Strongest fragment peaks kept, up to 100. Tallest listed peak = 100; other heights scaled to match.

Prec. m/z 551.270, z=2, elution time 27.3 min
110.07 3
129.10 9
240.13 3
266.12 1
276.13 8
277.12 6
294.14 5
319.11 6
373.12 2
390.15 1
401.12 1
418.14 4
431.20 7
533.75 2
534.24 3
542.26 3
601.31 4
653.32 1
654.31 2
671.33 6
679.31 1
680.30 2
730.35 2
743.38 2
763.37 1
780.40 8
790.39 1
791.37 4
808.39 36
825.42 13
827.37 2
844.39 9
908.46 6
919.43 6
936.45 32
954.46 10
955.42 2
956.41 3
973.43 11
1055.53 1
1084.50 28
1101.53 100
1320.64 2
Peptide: KENEGLHQF, probability 0.99
Modifications: none
Chemical formula: C48H72N14O16
Theoretical neutral mass: 1100.5251 Da
Explained intensity: 75%
Bonds covered: 7 of 8
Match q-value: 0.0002
Taxon: Homo sapiens
Order not fixed by the main ion series: G5-L6
Labelled peaks: {"y2": 294.14, "y3": 431.20, "y5": 601.31, "y6": 730.35, "y7": 844.39, "y8": 973.43, "b6": 671.33, "b7": 808.39, "b8": 936.45, "y2-H2O": 276.13, "y2-NH3": 277.12, "y7-NH3": 827.37, "y8-H2O": 955.42, "y8-NH3": 956.41, "b2-H2O": 240.13, "b6-H2O": 653.32, "b6-NH3": 654.31, "b7-NH3": 791.37, "b8-NH3": 919.43, "a7": 780.40, "a8": 908.46, "prec-H2O++": 542.26, "prec": 1101.53, "HQ internal": 266.12, "Imm-H": 110.07}

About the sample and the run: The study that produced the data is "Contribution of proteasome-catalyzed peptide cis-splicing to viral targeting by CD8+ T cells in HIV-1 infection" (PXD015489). The sample comes from Homo sapiens. Conditions of this sample: strain: C8166; material: T cell line cells; treatment: HIV-1 IIIB infection; extract: HLA class I-bound peptides (W6/32 immunoprecipitation). Protease digestion: not performed. MS/MS acquired on Orbitrap Fusion Lumos.